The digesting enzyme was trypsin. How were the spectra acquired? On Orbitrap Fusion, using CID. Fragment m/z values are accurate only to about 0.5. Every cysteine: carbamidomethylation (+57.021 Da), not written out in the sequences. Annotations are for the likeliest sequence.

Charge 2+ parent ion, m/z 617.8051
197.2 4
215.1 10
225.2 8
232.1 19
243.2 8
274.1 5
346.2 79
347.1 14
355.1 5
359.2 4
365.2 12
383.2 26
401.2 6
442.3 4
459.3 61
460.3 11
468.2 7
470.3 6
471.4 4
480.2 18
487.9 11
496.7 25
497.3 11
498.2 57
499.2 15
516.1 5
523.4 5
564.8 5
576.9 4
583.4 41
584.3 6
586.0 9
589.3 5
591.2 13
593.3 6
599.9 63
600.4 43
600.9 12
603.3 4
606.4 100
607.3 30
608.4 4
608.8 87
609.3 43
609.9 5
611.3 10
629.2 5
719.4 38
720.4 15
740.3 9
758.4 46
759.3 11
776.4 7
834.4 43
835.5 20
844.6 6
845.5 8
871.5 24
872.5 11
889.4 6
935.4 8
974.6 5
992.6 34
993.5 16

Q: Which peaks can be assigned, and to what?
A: 606.4 = y(5); 608.8 = precursor-H2O 2+; 346.2 = y(3); 459.3 = y(4); 758.4 = b(7)-H2O; 834.4 = y(7); 719.4 = y(6); 992.6 = y(9); 607.3 = y(5) isotope; 383.2 = b(4)-H2O; 496.7 = y(9) 2+; 871.5 = b(8)-H2O; 835.5 = y(7) isotope; 232.1 = y(2); 993.5 = y(9) isotope; 720.4 = y(6) isotope; 759.3 = b(7)-H2O isotope; 460.3 = y(4) isotope; 487.9 = y(9)-H2O 2+; 872.5 = b(8)-H2O isotope; 215.1 = a(2) or y(2)-NH3; 611.3 = b(6)-H2O; 243.2 = b(2); 225.2 = b(2)-H2O; 935.4 = y(8); 776.4 = b(7); 468.2 = y(8) 2+; 889.4 = b(8); 401.2 = b(4); 589.3 = y(5)-NH3; 629.2 = b(6); 974.6 = y(9)-H2O; 442.3 = y(4)-NH3

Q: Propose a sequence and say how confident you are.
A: ELGTDIM(ox)INGR 99%

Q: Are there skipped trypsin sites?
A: Missed sites: 0.

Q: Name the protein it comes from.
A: Thioredoxin domain-containing protein (AB1Y20_000819, A0AB34K6I6), residues 188 to 198.